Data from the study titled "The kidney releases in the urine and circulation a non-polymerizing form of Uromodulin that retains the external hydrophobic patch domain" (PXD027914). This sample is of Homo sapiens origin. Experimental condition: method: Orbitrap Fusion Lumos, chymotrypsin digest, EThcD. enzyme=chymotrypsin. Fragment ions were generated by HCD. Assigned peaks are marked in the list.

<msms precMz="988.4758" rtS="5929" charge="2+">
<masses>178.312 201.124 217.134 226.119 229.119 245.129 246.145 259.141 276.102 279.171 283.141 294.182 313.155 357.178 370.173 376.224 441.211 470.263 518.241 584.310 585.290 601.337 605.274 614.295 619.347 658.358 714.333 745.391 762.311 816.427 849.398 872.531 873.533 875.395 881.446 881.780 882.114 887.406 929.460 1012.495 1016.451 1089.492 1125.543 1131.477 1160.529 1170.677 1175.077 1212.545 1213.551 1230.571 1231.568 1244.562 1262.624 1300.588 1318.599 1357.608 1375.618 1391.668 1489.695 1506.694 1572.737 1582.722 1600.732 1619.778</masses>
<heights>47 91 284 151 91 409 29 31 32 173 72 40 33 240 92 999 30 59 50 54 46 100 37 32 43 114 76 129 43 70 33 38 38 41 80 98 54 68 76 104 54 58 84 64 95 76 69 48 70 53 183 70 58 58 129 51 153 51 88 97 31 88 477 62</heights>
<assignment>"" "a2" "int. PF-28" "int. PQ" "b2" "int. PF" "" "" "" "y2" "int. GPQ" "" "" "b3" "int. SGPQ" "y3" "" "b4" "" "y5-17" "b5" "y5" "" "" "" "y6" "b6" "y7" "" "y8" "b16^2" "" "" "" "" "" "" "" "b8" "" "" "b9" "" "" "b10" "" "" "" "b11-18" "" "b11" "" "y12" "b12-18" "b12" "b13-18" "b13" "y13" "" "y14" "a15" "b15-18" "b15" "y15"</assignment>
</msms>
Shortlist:
  DLQLDEKSC[Carbamidomethyl]AASGPQPFL: very strong, 99%
Precursor error: +0.7 ppm
Protein match: Pro-epidermal growth factor (EGF, P01133)
Protein's organism: Homo sapiens
Observed mass: 1974.937 Da
Residues whose order the peaks leave open: D1-L2, K7-S8, P14-Q15, F17-L18